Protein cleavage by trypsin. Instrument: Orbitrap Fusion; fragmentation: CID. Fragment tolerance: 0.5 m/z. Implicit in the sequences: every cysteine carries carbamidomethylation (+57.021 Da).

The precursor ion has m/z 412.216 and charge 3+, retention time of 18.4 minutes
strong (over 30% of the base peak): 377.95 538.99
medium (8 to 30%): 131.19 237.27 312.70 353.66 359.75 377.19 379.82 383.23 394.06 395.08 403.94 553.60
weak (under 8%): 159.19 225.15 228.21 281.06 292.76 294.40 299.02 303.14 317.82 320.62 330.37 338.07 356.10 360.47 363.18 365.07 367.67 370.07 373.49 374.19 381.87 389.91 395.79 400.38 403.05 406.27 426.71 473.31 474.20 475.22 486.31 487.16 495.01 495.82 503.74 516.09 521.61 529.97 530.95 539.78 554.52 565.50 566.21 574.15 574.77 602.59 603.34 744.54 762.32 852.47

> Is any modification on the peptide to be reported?
Negative.

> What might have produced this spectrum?
#1 SASHSYEIRGK, 99%

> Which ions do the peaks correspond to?
131.19 (a2), 159.19 (b2), 237.27 (y4 2+), 353.66 (y9-H2O 3+), 359.75 (y9 3+), 383.23 (b4 or y6 2+), 426.71 (y7 2+), 473.31 (y4), 474.20 (y4 isotope), 538.99 (y9 2+), 762.32 (b7), 852.47 (y7)

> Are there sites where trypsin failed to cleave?
1 found, after R9.

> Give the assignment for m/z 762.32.
m/z 762.32 is due to b7, that is, the first 7 residues (SASHSYE), charge 1+.